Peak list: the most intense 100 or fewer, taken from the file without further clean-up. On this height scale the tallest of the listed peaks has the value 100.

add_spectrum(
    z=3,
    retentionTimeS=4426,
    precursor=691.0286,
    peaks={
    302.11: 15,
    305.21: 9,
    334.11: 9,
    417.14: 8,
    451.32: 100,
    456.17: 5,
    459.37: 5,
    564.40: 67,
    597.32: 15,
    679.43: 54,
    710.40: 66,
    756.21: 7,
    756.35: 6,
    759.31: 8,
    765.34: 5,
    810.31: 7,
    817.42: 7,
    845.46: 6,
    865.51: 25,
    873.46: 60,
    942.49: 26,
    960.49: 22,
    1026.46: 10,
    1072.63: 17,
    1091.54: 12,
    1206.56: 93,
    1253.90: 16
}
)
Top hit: (tmtpro)-YELYSMDWDLK(tmtpro)
Match confidence: 99%
Formula: C84[13C]14H145N15[15N]4O27S; Error: +0.5 ppm; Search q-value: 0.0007; Species: Homo sapiens
Peaks accounted for: internal DW (302.11), whole tag (305.21), internal SMD (334.11), internal DWD (417.14), y1 (451.32), y2 (564.40), b2 (597.32), y3 (679.43), b3 (710.40), y4 (865.51), b4 (873.46), b5-H2O (942.49), b5 (960.49), b6 (1091.54), b7 (1206.56)

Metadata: organism=Homo sapiens. Conditions of this sample: run type: fraction series; extract: whole proteome (no phospho-enrichment); tmt channels: vehicle (DMSO) or ALK inhibitor (AL1), monoculture or coculture with fibroblasts, 4 replicates each; fraction: 17. For digestion, trypsin was used. The experiment used Q Exactive as its mass spectrometer.